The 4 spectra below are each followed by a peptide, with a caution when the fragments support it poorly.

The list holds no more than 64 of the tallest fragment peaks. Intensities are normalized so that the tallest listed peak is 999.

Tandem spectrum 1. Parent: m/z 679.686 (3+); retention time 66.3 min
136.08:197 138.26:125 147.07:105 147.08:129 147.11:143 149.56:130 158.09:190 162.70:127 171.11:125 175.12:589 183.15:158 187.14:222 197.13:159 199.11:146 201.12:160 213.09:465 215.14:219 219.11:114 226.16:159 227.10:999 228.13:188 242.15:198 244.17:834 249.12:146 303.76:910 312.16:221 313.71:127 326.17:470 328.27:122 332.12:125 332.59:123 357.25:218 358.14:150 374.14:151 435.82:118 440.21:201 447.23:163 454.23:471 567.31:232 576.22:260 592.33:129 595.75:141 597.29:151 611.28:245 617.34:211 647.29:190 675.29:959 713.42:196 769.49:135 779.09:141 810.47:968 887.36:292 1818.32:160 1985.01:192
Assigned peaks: y1 +K 147.11, y2 +P 244.17, y3 +L 357.25, y6 +EVQ 713.42, y7 +P 810.47, b3 +M(+15.99)PE 374.14, b5 +MA 576.22, b6 +V 675.29, b8 +PD 887.36, y2-18 226.16, b6-64 611.28, a6 647.29, int(VPD) 312.16, int(PEV) 326.17, int(PEM) 358.14, int(PDVQ) 440.21, int(PEVQ) 454.23, int(PEVQL) 567.31
Best match: M(+15.99)PEMAVPDVQLPEVQLPK
Confidence: low
Other candidates: MPEM(+15.99)AVPDVQLPEVQLPK (low)
Species: Equus caballus

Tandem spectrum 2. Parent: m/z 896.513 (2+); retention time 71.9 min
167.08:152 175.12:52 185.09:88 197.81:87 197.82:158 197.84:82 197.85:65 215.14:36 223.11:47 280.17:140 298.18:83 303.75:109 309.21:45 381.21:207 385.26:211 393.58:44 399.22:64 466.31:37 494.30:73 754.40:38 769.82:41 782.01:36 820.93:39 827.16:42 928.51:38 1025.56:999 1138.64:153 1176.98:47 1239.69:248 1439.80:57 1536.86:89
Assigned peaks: y1 +R 175.12, y3 +LP 385.26, y8 928.51, y9 +P 1025.56, y10 +L 1138.64, y11 +T 1239.69, y13 +SL 1439.80, y14 +P 1536.86, int(PS-18) 167.08, int(PS) 185.09, int(LT) 215.14, int(PSL-18) 280.17, int(PSL) 298.18, int(PSLT) 399.22
Best match: VGVPSLTLPSVELDLPR
Confidence: very high
Other candidates: none close
Chemical formula: C81H138N20O25; Explained intensity: 67%; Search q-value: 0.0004; Species: Equus caballus; Order not fixed by the main ion series: V1-V3, S5-L6, S10-D14, L15-P16

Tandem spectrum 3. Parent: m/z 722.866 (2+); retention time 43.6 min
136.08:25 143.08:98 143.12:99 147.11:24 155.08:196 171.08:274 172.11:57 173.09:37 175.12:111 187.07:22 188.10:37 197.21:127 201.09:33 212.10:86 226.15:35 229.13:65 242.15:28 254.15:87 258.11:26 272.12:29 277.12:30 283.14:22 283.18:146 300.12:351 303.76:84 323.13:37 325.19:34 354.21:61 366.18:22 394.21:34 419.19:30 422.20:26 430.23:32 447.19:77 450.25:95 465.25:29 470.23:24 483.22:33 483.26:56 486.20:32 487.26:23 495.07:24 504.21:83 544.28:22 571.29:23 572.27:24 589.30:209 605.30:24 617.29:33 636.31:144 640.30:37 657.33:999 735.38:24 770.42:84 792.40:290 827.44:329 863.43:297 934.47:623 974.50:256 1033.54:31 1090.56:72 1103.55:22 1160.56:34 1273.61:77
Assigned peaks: y1 +R 175.12, y4 +GAF 450.25, y6 +GE 636.31, y7 +V 735.38, y8 +G 792.40, y9 +A 863.43, y10 +A 934.47, y11 +V 1033.54, y12 +G 1090.56, b2 +AE 201.09, b3 +G 258.11, a2 173.09, int(GPG) 212.10, int(VAA) 242.15, int(PGV) 254.15, int(PGVA) 325.19
Best match: AEGPGVAAGVGEGAFR
Confidence: very high
Other candidates: none close
Chemical formula: C62H97N19O21; Explained intensity: 31%; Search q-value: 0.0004; Species: Equus caballus; Order not fixed by the main ion series: A1-E2, G11-E12, G13-F15

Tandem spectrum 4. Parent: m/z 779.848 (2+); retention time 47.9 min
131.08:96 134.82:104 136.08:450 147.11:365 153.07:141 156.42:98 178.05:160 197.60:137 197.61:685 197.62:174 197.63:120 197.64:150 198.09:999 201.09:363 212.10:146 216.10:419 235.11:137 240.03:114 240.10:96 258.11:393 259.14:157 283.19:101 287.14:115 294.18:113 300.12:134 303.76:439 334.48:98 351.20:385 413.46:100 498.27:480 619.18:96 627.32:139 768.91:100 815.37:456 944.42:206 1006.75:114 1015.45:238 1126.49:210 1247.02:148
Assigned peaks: y1 +K 147.11, y2 +F 294.18, y3 +G 351.20, y4 +F 498.27, y5 +E 627.32, y7 +GM 815.37, y8 +E 944.42, y9 +A 1015.45, b3 +ASG 216.10, b4 +A 287.14, y10-17 1126.49, b3-18 198.09, a2 131.08, a4 259.14, int(AE) 201.09, int(EQ-18) 240.10, int(EQ) 258.11
Best match: ASGAEQAEGMEFGFK
Confidence: very high
Other candidates: none close
Chemical formula: C67H99N17O24S; Explained intensity: 57%; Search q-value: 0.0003; Species: Equus caballus; Order not fixed by the main ion series: A1-G3, E5-Q6, G9-M10

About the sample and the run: The biological source of the sample is Equus caballus. Protein digestion was performed with trypsin. The instrument used was Q Exactive HF.